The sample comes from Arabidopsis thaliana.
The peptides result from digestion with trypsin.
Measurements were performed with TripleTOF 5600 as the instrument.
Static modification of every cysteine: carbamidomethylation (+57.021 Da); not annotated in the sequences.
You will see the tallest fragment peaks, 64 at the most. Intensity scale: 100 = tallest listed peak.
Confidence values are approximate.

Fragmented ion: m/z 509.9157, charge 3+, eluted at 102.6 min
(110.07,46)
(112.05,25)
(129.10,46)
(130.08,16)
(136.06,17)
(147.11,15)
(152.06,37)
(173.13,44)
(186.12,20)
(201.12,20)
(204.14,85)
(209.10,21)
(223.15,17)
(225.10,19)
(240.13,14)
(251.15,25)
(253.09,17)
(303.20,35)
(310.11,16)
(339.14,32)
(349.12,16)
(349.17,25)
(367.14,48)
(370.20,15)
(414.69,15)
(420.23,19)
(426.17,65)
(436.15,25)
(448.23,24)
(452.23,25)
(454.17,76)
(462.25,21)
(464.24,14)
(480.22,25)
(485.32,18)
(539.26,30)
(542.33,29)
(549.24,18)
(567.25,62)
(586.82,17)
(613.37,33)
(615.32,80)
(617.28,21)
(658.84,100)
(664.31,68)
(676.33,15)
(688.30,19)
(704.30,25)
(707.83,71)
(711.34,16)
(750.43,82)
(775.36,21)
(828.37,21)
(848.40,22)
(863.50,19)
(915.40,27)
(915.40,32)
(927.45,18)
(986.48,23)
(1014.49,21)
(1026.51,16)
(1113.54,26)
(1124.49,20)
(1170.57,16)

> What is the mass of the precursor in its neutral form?
Evaluating 3 × (m/z − 1.00728) gives 1526.725 Da.

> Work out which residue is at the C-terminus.
K, lysine.

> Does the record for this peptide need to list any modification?
Yes, as follows: phosphorylation on T11.

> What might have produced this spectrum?
#1 LSGGDHIHAGT[Phospho]VVGK, probability 99%

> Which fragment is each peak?
658.84 y14-H3PO4^2; 204.14 y2; 750.43 y8-H3PO4; 615.32 y13-H3PO4^2; 707.83 y14^2; 664.31 y13^2; 567.25 b6; 367.14 internal-GGDH; 110.07 imm H; 129.10 y1-H2O; 173.13 a2; 303.20 y3; 613.37 y7-H3PO4; 539.26 a6; 542.33 y6-H3PO4; 251.15 internal-HI; 848.40 y8; 186.12 y2-H2O; 201.12 b2; 863.50 y9-H3PO4; 485.32 y5-H3PO4; 549.24 b6-H2O; 927.45 b10-H2O; 223.15 internal-HI-CO; 253.09 internal-DH; 586.82 y12-H3PO4^2; 711.34 y7; 310.11 internal-GDH; 147.11 y1; 240.13 b3-H2O